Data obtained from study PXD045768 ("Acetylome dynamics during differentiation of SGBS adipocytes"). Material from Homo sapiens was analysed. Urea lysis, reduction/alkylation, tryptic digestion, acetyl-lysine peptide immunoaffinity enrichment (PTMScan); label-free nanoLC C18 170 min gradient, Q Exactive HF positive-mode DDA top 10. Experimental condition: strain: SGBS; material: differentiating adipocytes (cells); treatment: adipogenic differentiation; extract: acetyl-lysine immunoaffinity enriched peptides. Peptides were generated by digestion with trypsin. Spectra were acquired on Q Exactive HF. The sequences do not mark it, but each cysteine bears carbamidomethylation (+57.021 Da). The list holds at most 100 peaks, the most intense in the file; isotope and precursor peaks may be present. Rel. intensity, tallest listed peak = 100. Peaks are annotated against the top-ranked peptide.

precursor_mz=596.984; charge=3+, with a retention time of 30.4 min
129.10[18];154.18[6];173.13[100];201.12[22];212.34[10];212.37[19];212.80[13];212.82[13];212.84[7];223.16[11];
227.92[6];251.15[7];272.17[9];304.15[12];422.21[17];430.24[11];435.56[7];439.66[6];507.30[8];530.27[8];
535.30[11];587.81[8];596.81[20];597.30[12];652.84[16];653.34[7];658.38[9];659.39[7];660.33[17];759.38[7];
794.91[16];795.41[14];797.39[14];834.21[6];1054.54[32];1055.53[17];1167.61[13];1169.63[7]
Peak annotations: y2 +PR at 272.17, y4 +SA at 430.24, y6 +TE at 660.33, y7 +H at 797.39, y10 +SGL at 1054.54, y11 +I at 1167.61, y12(2+) +H at 652.84, y16(2+) at 794.91, b2 +TV at 201.12, b16(2+) at 759.38, a2 at 173.13, int(HI-CO) at 223.16, int(HI) at 251.15, y12(2+) 13C at 653.34, y16(2+) 13C at 795.41
Best candidate: TVAGGVHISGLHTESAPR [90%]
Calculated monoisotopic mass: 1787.9278 Da | Intensity explained: 55% | Organism: Homo sapiens | Measured neutral mass: 1787.930 Da | Residues the ladder does not order: T1-V2, A3-V6, S9-L11, T13-E14, S15-A16, P17-R18